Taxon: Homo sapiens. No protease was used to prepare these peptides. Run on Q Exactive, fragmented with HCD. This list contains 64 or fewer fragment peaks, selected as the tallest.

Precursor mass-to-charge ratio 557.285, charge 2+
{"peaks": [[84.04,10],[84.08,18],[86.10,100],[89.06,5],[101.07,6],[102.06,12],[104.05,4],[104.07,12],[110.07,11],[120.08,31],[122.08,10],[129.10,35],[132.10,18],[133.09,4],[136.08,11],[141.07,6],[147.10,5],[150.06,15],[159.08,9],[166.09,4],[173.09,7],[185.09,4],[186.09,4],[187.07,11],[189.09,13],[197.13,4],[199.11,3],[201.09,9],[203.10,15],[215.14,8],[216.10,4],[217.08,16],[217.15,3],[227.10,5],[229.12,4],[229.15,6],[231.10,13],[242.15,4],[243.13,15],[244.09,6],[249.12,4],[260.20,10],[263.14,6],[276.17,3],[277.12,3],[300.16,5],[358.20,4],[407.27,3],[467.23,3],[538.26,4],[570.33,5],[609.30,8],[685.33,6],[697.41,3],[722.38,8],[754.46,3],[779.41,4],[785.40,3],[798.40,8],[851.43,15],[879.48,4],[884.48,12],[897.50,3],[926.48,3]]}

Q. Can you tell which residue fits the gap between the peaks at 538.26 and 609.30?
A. The two peaks differ by 71.04; this matches alanine (A), residue mass 71.04.

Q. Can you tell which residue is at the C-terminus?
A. Methionine (M)

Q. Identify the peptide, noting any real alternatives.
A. SEHLAAIEIM
Est. probability: 99%

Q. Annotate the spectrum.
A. 86.10 -> imm L/I, 217.08 -> b2, 851.43 -> b8, 150.06 -> y1, 189.09 -> a2, 102.06 -> imm E, 110.07 -> imm H, 84.04 -> imm E-18, 609.30 -> b6, 722.38 -> b7, 263.14 -> y2, 538.26 -> b5, 104.05 -> imm M, 879.48 -> y8-18, 467.23 -> b4

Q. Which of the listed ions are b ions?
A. b2, b4, b5, b6, b7 and b8.

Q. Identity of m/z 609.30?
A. The ion at m/z 609.30 is b6, corresponding to the first 6 residues (SEHLAA), charge 1+.

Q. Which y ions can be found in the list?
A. y1 and y2.

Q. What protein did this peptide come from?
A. Eukaryotic translation initiation factor 2 subunit 3B (EIF2S3B, Q2VIR3), residues 171 to 180; it is shared, with other genes numbering 1.